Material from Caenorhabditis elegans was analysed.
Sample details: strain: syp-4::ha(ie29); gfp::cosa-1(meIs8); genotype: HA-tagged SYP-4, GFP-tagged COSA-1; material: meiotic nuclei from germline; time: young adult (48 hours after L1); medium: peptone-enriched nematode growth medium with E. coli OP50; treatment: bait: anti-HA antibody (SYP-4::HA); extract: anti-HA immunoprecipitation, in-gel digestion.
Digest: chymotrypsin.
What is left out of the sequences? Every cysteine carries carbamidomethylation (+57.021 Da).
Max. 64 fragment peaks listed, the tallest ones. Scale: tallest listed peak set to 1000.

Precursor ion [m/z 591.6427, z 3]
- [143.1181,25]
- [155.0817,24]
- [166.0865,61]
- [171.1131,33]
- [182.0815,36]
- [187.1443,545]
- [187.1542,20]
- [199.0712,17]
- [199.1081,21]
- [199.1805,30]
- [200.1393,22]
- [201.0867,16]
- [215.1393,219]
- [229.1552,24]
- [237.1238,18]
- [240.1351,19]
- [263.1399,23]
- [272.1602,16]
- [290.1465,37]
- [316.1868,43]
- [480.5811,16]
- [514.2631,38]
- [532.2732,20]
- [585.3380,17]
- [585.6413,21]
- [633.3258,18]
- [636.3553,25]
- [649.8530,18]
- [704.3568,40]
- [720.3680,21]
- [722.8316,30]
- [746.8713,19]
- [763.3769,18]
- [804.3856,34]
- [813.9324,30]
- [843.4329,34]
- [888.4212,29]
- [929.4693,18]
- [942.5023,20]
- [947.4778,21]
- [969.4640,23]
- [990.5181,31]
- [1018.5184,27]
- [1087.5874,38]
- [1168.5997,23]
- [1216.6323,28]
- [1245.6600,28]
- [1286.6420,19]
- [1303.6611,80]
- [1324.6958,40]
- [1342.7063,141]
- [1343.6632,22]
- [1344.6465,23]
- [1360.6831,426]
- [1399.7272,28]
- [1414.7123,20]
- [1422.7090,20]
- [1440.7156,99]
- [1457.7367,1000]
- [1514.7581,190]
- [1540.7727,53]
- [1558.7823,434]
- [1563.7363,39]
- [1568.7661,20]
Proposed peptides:
* TITPGSEQVRATIERD (confidence 0.99)
Modifications: none
Error: -0.1 ppm
Explained intensity: 73%
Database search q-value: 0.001
Organism: Caenorhabditis elegans
Observed mass: 1771.906 Da
Peptide ends: one end was not made by the enzyme
Labelled peaks: y2 290.15, y4 532.27, y5 633.33, y6 704.36, y9 1087.59, y10 1216.63, y11 1303.66, y12 1360.68, y13 1457.74, y14 1558.78, b2 215.14, b3 316.19, y4-H2O 514.26, y7-NH3 843.43, y8-NH3 942.50, y11-NH3 1286.64, y12-NH3 1343.66, y13-NH3 1440.72, y13-H2O(2+) 720.37, y14-H2O 1540.77, a2 187.14, precursor-H2O(3+) 585.64, int PG 155.08, int TP-CO 171.11, int TP 199.11